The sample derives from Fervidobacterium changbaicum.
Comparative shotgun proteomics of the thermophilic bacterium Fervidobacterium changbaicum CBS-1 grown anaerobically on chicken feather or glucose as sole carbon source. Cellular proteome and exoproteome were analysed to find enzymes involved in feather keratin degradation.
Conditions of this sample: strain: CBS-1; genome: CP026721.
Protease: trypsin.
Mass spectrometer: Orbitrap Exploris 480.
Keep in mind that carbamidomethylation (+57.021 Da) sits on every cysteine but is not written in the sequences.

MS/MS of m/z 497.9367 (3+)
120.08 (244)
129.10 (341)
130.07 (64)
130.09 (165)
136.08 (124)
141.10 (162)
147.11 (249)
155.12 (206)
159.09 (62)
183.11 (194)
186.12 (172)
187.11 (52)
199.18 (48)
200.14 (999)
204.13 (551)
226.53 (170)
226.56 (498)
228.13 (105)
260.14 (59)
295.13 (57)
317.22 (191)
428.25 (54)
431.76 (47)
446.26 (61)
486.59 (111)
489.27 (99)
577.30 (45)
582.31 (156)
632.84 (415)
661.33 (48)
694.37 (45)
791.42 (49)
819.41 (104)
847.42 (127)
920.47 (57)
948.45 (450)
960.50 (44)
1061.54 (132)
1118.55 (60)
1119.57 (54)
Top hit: NITWDRFIEIGK [confident]
Mods: none
Chemical formula: C69H106N18O19
Precursor mass error: +0.1 ppm
Explained intensity: 58%
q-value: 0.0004
Source protein: Sugar ABC transporter substrate-binding protein (CBS1_03595, A0ABX5QR18)
Protein's organism: Fervidobacterium changbaicum
Cleavage: one end was not made by the enzyme
Stretches of unproven order: N1-I2, R6-I8
Marked peaks:
mz,ion
147.11,y1
204.13,y2
317.22,y3
446.26,y4
431.76,y7^2
489.27,y8^2
582.31,y9^2
632.84,y10^2
228.13,b2
129.10,y1-H2O
130.09,y1-NH3
186.12,y2-H2O
187.11,y2-NH3
428.25,y4-H2O
200.14,a2
120.08,Imm-F
159.09,Imm-W